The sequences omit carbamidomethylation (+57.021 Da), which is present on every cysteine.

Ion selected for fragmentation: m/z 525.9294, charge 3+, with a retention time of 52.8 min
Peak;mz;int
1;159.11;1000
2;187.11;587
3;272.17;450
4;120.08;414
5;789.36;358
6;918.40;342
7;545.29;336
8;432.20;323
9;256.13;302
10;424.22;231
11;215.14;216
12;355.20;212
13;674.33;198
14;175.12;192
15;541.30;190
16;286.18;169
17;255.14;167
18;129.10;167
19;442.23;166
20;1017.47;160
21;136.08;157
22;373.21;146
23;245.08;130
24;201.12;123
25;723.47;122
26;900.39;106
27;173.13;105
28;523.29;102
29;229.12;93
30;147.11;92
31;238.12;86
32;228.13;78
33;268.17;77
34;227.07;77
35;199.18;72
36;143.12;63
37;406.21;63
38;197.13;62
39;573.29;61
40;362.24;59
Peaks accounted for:
y(1) 175.12
y(2) 272.17
y(3) 432.20
y(4) 545.29
y(5) 674.33
y(6) 789.36
y(7) 918.40
y(8) 1017.47
b(2) 187.11
b(3) 286.18
b(4) 373.21
y(2)-NH3 255.14
y(7)-H2O 900.39
b(3)-H2O 268.17
b(4)-H2O 355.20
b(5)-H2O 442.23
b(6)-H2O 541.30
a(2) 159.11
internal VQ(deam)-CO 201.12
internal VQ(deam) 229.12
internal Q(deam)D 245.08
ID: SVVSSVVQ(deam)DELCPR (confidence 99%)
Modified residues: deamidation on Q8 | Formula: C65H110N18O25S | Calculated monoisotopic mass: 1574.7610 Da | Precursor mass error: +3.4 ppm | Cleavages seen: 11 of 13 | Protein match: Lipid-binding serum glycoprotein N-terminal domain-containing protein (LOC102170799, A0A452FIU2) | Species: Capra hircus | Order not fixed by the main ion series: S1-V2, S5-V6

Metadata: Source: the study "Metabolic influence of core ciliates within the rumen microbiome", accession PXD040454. The origin of the sample is Capra hircus. Sample details: material: rumen fluid. Digestion enzyme: trypsin. The mass spectrometer used for acquisition was Q Exactive HF.